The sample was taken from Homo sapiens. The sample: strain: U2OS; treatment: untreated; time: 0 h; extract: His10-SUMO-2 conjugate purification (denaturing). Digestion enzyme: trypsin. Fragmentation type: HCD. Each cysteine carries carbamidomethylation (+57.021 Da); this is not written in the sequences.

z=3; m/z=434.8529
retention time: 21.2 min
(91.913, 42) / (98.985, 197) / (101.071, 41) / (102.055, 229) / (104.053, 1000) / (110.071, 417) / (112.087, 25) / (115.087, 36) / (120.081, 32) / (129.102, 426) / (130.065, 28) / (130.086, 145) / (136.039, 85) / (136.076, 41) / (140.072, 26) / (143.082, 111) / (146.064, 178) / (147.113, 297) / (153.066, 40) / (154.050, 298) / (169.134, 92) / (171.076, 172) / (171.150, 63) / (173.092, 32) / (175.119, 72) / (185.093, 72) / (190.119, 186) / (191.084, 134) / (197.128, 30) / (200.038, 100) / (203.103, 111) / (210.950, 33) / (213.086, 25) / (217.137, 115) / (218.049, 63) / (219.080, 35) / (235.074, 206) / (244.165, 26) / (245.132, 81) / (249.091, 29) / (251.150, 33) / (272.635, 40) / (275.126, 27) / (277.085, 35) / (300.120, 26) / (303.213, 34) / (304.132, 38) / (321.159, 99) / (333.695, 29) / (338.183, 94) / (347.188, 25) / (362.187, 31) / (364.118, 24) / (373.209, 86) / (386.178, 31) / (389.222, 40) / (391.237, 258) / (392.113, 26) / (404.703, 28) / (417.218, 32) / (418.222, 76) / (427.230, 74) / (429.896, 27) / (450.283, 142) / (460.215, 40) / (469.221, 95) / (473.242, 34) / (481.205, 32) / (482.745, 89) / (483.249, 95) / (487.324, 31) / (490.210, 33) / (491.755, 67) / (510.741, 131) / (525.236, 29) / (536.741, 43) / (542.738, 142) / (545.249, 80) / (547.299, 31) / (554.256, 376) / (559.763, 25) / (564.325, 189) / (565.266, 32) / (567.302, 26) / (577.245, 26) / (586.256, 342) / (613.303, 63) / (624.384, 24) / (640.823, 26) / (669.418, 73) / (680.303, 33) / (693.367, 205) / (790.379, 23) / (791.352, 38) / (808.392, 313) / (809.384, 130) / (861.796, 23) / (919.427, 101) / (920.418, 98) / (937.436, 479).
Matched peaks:
- y_1 +K, 147.113
- y_2 +R, 303.213
- y_3 +F, 450.283
- y_4 +N, 564.325
- y_5 +E, 693.367
- y_5++, 347.188
- y_6 +D, 808.392
- y_6++, 404.703
- y_7 +E, 937.436
- y_7++, 469.221
- y_8++ +M[Oxidation], 542.738
- y_9++ +S, 586.256
- b_2 +MS, 219.080
- y_1-H2O, 129.102
- y_1-NH3, 130.086
- y_4-NH3, 547.299
- y_5-H2O++, 338.183
- y_6-H2O, 790.379
- y_7-H2O, 919.427
- y_7-NH3, 920.418
- y_7-H2O++, 460.215
- y_8-CH4SO++, 510.741
- y_9-CH4SO++, 554.256
- y_9-H2O++, 577.245
- a_2, 191.084
- int(SM[Oxidation]E), 364.118
- int(M[Oxidation]ED), 392.113
- int(NFR), 418.222
- E immonium, 102.055
- M immonium, 104.053
- R-NH3 immonium, 112.087
- F immonium, 120.081
Top hit: MSM[Oxidation]EDENFRK (99%)
Precursor error: -0.9 ppm; Matched intensity: 52%; Protein's organism: Homo sapiens; Neutral mass: 1301.537 Da; Stretches of unproven order: none